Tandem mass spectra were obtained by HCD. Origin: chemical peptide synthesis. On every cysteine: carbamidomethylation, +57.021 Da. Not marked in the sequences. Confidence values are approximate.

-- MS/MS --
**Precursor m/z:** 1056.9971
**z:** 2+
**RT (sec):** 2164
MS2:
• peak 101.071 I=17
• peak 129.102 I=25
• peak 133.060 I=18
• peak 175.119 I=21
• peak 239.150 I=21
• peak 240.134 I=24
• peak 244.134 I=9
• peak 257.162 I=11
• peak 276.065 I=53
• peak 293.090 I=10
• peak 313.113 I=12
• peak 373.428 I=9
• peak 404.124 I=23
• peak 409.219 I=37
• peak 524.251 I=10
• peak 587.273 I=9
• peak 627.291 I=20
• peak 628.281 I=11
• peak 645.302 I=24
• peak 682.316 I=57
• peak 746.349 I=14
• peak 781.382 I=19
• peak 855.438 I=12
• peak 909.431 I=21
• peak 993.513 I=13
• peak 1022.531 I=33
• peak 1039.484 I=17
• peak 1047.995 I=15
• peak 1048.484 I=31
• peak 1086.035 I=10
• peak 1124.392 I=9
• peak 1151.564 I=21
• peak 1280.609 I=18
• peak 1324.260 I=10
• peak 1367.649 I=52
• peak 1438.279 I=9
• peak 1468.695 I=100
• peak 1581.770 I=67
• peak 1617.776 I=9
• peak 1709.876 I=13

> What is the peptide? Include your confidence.
DCQKLTSEELQVGTDFSR 99%

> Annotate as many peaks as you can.
immonium Q 101.071 | y1 175.119 | int(QK) 257.162 | b2 276.065 | b3 404.124 | y3 409.219 | y4 524.251 | b5-H2O 627.291 | b5-NH3 628.281 | b5 645.302 | y6 682.316 | b6 746.349 | y7 781.382 | y15++ 855.438 | y9 1022.531 | p-H2O++ 1047.995 | p-NH3++ 1048.484 | y10 1151.564 | y11 1280.609 | y12 1367.649 | y13 1468.695 | y14 1581.770 | y15 1709.876

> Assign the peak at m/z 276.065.
For m/z 276.065, the assignment is b2: the first 2 residues (DC), charge 1+.

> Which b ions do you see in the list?
b2, b3, b5 and b6.